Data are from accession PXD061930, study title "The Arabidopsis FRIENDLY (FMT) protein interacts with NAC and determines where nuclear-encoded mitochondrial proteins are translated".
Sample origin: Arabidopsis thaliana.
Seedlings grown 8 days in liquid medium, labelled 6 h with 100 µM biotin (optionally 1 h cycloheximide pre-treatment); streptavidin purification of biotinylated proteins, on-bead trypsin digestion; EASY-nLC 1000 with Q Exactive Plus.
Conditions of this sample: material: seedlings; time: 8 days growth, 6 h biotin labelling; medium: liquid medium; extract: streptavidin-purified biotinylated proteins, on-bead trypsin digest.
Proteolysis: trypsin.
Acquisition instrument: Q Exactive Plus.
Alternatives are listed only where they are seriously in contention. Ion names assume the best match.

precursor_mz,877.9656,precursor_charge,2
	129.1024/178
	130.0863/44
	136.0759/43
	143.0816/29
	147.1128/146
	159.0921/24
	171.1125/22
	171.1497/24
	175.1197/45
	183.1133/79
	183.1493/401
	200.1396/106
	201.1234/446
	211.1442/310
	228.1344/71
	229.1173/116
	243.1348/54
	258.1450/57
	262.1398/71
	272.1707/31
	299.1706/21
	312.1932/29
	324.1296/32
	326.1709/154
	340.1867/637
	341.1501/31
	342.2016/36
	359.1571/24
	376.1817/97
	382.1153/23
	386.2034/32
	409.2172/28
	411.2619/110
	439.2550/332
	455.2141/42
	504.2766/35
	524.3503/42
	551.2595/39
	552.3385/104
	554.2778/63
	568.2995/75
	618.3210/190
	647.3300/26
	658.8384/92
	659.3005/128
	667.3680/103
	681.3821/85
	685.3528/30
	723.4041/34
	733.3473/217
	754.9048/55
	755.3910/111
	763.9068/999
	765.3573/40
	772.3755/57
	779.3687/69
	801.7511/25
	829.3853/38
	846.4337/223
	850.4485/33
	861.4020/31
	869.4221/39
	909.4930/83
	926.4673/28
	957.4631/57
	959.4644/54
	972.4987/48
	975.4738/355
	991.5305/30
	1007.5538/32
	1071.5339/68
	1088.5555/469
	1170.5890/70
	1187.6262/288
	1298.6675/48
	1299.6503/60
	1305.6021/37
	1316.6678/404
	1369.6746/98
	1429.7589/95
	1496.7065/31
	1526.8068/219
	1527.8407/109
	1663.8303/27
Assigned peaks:
- 129.1024: y1-H2O
- 130.0863: y1-NH3
- 147.1128: y1
- 183.1493: internal IP-CO
- 201.1234: a2
- 211.1442: internal IP
- 229.1173: b2
- 243.1348: internal IE
- 262.1398: y2
- 326.1709: b3
- 340.1867: internal PIE
- 342.2016: internal IEV
- 359.1571: y3-NH3
- 376.1817: y3
- 411.2619: a4
- 439.2550: b4
- 504.2766: y4
- 552.3385: internal PIEVL
- 568.2995: b5
- 618.3210: y5
- 658.8384: y11^2
- 667.3680: b6
- 681.3821: internal PIEVLE
- 733.3473: y6
- 754.9048: y13-H2O^2
- 755.3910: y13-NH3^2
- 763.9068: y13^2
- 846.4337: y7
- 909.4930: b8
- 957.4631: y8-H2O
- 975.4738: y8
- 1071.5339: y9-NH3
- 1088.5555: y9
- 1187.6262: y10
- 1298.6675: y11-H2O
- 1299.6503: y11-NH3
- 1316.6678: y11
- 1429.7589: y12
- 1526.8068: y13
Sequence: DIPIEVLELDNKNDK (very high)
Elemental formula: C76H127N19O28
Explained intensity: 79%
Bond coverage: 13 of 14
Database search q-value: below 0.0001